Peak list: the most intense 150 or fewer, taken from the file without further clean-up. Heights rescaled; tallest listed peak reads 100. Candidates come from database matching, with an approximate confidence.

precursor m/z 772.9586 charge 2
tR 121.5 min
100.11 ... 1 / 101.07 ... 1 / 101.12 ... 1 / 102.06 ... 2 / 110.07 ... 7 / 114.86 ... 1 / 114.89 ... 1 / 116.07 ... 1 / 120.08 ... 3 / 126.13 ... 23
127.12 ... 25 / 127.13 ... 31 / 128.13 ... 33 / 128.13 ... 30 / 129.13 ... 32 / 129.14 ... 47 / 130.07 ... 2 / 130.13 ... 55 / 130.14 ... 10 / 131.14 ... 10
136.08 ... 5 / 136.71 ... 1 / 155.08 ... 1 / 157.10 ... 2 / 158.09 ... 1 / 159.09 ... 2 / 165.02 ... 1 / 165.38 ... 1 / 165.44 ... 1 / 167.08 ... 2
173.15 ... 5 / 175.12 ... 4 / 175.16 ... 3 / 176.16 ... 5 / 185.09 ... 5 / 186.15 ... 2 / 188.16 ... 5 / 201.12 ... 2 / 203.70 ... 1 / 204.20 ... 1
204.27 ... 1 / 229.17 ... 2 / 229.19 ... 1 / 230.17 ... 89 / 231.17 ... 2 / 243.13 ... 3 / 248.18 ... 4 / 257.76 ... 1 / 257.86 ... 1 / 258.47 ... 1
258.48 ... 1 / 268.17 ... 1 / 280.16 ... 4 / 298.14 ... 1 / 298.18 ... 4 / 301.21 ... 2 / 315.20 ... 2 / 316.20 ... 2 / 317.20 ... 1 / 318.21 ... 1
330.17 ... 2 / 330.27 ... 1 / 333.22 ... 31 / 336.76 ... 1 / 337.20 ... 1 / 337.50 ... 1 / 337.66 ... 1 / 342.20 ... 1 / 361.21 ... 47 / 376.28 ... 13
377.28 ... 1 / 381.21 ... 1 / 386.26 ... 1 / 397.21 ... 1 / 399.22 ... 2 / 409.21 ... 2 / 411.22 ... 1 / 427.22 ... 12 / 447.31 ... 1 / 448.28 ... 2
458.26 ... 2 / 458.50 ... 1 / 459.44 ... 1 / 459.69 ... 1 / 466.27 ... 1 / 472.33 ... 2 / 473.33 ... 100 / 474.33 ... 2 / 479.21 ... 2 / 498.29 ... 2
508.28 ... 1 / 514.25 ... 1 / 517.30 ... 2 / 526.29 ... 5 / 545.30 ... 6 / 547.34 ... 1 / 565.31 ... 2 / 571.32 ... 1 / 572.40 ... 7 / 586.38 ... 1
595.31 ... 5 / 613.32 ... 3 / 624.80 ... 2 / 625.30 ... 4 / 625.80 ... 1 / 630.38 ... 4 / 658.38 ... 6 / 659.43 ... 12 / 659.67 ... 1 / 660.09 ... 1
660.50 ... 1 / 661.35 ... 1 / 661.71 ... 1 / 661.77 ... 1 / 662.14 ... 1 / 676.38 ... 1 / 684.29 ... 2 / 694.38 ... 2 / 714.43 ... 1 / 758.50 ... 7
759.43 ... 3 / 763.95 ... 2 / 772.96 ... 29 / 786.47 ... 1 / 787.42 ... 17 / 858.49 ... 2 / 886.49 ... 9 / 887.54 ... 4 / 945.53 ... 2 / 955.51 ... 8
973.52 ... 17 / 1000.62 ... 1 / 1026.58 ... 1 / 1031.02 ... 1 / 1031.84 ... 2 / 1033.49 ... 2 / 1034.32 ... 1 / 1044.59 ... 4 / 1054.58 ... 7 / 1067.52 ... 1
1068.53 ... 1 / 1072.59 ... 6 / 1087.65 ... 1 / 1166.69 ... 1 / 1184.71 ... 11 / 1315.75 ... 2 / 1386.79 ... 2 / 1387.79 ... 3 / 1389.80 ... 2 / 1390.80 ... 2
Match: (tmt)-MPSLEVSVPK(tmt)
How sure: very strong, 99%
Modified residues: a TMT 6/10/11-plex tag on the N-terminus and a TMT 6/10/11-plex tag on K10; Elemental formula: C64[13C]8H123N13[15N]2O19S; Monoisotopic mass: 1543.9049 Da; Share of listed intensity explained: 83%; Organism: Mus musculus; Order not fixed by the main ion series: none
Peaks accounted for: 102.06 immonium E | 126.13 tag reporter | 127.12 tag reporter | 127.13 tag reporter | 128.13 tag reporter | 128.13 tag reporter | 129.13 tag reporter | 129.14 tag reporter | 130.13 tag reporter | 130.14 tag reporter | 131.14 tag reporter | 157.10 int. PS-CO | 167.08 int. PS-H2O | 185.09 int. PS | 201.12 int. SL | 230.17 cleaved tag | 231.17 cleaved tag 13C | 243.13 int. LE | 280.16 int. PSL-H2O | 298.18 int. PSL | 330.17 int. SLE | 333.22 a1 | 342.20 int. LEV | 361.21 b1 | 376.28 y1 | 377.28 y1 13C | 427.22 int. PSLE | 473.33 y2 | 474.33 y2 13C | 517.30 a3 | 526.29 int. PSLEV | 545.30 b3 | 572.40 y3 | 613.32 int. PSLEVS | 630.38 a4 | 658.38 b4 | 659.43 y4 | 758.50 y5 | 759.43 a5 | 763.95 p-H2O²⁺ | 772.96 p²⁺ | 787.42 b5 | 858.49 a6 | 886.49 b6 | 887.54 y6 | 945.53 a7 | 955.51 b7-H2O | 973.52 b7 | 1000.62 y7 | 1044.59 a8 | 1054.58 b8-H2O | 1072.59 b8 | 1087.65 y8 | 1166.69 y9-H2O | 1184.71 y9

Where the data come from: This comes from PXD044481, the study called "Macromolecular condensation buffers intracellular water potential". organism=Mus musculus. Sample details: material: primary lung fibroblasts; tmt channels: control, hypoosmotic, hyperosmotic, low temperature, high temperature (duplicates) mixed in one run. Protease for the digest: trypsin. Acquisition details: instrument Q Exactive, fragmentation HCD.